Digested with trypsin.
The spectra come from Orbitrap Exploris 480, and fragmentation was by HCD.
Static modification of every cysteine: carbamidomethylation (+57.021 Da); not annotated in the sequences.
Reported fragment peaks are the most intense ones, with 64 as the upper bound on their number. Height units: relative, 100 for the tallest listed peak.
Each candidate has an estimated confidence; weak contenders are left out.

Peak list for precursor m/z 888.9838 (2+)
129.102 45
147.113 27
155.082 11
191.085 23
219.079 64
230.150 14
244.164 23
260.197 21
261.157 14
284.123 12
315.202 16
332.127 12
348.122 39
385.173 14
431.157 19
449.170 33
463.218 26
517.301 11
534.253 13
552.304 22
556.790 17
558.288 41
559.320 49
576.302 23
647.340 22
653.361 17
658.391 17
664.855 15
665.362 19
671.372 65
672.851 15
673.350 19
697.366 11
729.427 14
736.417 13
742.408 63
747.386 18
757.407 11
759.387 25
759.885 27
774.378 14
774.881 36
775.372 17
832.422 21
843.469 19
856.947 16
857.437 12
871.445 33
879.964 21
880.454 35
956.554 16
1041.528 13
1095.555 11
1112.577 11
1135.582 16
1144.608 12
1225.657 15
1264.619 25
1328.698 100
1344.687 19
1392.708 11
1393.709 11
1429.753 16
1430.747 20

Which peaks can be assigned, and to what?
147.11 [y1]; 260.20 [y2]; 552.30 [y4]; 736.42 [y6]; 1135.58 [y9]; 1264.62 [y10]; 1392.71 [y11]; 747.39 [y12^2+]; 757.41 [b7]; 1041.53 [b9]; 1112.58 [b10]; 556.79 [b10^2+]; 1225.66 [b11]; 759.39 [b13^2+]; 129.10 [y1-H2O]; 1095.56 [b10-NH3]; 879.96 [precursor-H2O^2+]; 880.45 [precursor-NH3^2+]; 759.89 [b13^2+ M+1]; 1393.71 [y11 M+1]

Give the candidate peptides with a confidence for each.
{"LGLTKEDFHAIYELK": "99%"}
Another precursor seems to contribute: M[+15.9949]AETPSGMLNAVGLQNK, charge 2, m/z 888.93; its peaks: 219.08 [b2]; 261.16 [y2]; 348.12 [b3]; 449.17 [b4]; 559.32 [y5]; 658.39 [y6]; 729.43 [y7]; 843.47 [y8]; 956.55 [y9]; 1144.61 [y11]; 1328.70 [y13]; 1429.75 [y14]